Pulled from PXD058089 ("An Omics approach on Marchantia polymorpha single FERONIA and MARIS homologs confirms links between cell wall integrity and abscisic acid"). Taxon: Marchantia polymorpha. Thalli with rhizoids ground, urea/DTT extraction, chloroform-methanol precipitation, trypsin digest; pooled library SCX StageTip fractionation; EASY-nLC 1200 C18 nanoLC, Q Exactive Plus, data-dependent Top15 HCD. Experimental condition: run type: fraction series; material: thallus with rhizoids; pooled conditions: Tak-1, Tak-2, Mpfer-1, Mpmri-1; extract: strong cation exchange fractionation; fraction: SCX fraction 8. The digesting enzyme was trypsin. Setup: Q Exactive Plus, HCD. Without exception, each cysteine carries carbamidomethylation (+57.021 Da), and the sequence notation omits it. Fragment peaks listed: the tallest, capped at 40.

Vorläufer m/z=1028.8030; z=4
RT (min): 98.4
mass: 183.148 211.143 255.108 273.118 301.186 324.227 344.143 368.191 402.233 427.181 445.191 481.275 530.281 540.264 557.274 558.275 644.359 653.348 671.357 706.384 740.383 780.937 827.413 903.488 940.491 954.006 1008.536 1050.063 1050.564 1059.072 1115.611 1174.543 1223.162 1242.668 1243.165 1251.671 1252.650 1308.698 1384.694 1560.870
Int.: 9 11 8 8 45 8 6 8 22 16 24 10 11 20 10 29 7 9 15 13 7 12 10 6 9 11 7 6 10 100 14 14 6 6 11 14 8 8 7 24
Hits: {"LDDTIISSEEAPILIGNTLPLTNMPLGTAIHNIEITPGK": "probable, 90%"}
Mods: none
Theoretical neutral mass: 4111.1763 Da
Intensity explained: 93%
Cleavages seen: 17 of 38
Taxon: Marchantia polymorpha
Precursor neutral mass: 4111.183 Da
Fragment ions:
301.186,y3
402.233,y4
644.359,y6
1008.536,y9
1560.870,y15
780.937,y15++
903.488,y17++
954.006,y18++
1059.072,y20++
706.384,y20+++
1115.611,y21++
1223.162,y23++
1251.671,y24++
344.143,b3
445.191,b4
558.275,b5
671.357,b6
1174.543,b11
1384.694,b13
1050.063,y20-H2O++
1050.564,y20-NH3++
1242.668,y24-H2O++
1243.165,y24-NH3++
427.181,b4-H2O
540.264,b5-H2O
653.348,b6-H2O
740.383,b7-H2O
827.413,b8-H2O
530.281,a5
183.148,int. PI-CO
211.143,int. PI
255.108,int. GNT-H2O
273.118,int. GNT
324.227,int. PIL
557.274,int. PLTNM